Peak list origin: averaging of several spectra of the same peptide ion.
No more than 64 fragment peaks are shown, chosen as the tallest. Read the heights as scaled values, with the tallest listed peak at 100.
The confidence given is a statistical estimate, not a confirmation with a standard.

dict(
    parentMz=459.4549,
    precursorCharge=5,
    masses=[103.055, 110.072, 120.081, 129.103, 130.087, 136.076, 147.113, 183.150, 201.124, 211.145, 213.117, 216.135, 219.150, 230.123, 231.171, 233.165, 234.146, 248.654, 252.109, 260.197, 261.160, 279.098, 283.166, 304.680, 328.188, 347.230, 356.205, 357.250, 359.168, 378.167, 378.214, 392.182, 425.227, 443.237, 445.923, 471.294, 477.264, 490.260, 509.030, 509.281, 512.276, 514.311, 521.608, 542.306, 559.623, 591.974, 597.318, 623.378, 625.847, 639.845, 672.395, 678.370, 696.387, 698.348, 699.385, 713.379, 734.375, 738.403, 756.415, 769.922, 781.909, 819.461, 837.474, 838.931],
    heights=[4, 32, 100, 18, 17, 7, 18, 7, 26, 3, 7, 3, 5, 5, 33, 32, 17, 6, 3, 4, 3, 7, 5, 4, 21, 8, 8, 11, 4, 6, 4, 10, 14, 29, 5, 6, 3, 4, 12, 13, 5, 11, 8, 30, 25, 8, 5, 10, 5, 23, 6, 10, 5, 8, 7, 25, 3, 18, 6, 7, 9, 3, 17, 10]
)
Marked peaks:
* 147.113 = y1 +K
* 260.197 = y2 +L
* 357.250 = y3 +P
* 471.294 = y4 +N
* 304.680 = y5++ +H
* 378.214 = y6++ +F
* 445.923 = y11+++
* 678.370 = y17+++
* 261.160 = b2 +FI
* 769.922 = b13++
* 129.103 = y1-H2O
* 130.087 = y1-NH3
* 233.165 = a2
* 359.168 = int. SDR
* 110.072 = imm(H)
* 120.081 = imm(F)
Rank 1: FISDRPLEVRPVEFHNPLK
Probability: 0.90
Modified residues: none
Chemical formula: C106H165N29O28
Calculated mass: 2292.2379 Da
Bond coverage: 8 of 18
Residues the ladder does not order: F1-I2, S3-E8, V9-E13

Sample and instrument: Material from Escherichia coli was analysed. Peptides were fragmented with HCD.